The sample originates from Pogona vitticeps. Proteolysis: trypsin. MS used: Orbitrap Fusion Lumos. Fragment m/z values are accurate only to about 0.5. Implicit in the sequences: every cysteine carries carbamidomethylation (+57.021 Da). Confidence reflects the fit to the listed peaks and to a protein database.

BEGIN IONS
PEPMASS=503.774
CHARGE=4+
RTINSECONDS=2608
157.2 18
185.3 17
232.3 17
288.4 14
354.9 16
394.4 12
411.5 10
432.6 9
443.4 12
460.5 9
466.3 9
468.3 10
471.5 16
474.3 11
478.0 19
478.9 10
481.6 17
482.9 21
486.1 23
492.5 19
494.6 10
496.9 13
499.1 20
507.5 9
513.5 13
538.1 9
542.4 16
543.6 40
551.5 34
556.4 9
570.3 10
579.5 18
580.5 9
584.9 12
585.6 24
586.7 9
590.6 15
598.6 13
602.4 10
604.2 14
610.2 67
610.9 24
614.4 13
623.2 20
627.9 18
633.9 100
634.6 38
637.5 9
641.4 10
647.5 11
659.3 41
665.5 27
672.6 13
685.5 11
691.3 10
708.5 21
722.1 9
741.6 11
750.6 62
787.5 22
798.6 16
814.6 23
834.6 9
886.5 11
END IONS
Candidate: LAAEKGIDLSQVKGTGPDGR (confidence 0.99)
Calculated monoisotopic mass: 2011.0698 Da
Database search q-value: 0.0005
Organism: Pogona vitticeps
Annotation: 232.3 (y2), 602.4 (y6), 659.3 (y7), 787.5 (y8), 886.5 (y9), 551.5 (y11++), 722.1 (y14++), 750.6 (y15++), 814.6 (y16++), 543.6 (y16+++), 610.2 (y18+++), 633.9 (y19+++), 185.3 (b2), 513.5 (b5), 570.3 (b6), 798.6 (b8), 157.2 (a2 or y1-H2O), 665.5 (y13++ or b7-H2O)